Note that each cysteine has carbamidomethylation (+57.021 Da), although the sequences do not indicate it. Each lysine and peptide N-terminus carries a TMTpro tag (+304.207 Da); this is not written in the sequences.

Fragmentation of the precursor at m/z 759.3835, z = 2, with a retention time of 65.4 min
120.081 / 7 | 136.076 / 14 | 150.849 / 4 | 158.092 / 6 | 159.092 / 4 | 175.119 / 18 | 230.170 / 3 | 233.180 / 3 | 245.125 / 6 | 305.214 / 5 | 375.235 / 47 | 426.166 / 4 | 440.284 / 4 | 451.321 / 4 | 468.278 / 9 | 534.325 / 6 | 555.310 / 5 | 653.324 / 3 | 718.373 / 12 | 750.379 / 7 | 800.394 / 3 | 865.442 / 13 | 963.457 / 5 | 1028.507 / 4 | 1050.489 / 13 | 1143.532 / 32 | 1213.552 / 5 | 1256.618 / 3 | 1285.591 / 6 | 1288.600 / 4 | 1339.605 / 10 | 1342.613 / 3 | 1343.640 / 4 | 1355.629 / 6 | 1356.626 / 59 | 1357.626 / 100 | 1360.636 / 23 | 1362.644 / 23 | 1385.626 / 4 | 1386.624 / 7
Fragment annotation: 175.119: y1, 375.235: y3, 653.324: y5, 800.394: y6, 963.457: y7, 1050.489: y8, 468.278: b1, 555.310: b2, 718.373: b3, 865.442: b4, 1028.507: b5, 1143.532: b6, 1256.618: b7, 1343.640: b8, 158.092: y1-NH3, 245.125: y2-NH3, 440.284: a1, 750.379: prec-H2O(2+), 426.166: internal FYD, 120.081: immonium F, 136.076: immonium Y, 305.214: intact tag
Candidate: YSYFYDLSR, secure
Mods: only the fixed ones
Monoisotopic mass: 1516.7523 Da
Precursor error: +0.1 ppm
Intensity explained: 45%
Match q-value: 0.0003
Protein: Neuroblastoma amplified sequence (Nbas, E9Q411)
Location: 1972-1980
Protein's organism: Mus musculus
Measured neutral mass: 1516.752 Da
Order taken from the database: none

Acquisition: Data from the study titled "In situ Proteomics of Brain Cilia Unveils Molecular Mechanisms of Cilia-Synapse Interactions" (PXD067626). Biological source: Mus musculus. Sample details: extract: streptavidin-enriched biotinylated proteins; fraction: fraction 7. Enzyme: trypsin. Fragmentation by HCD.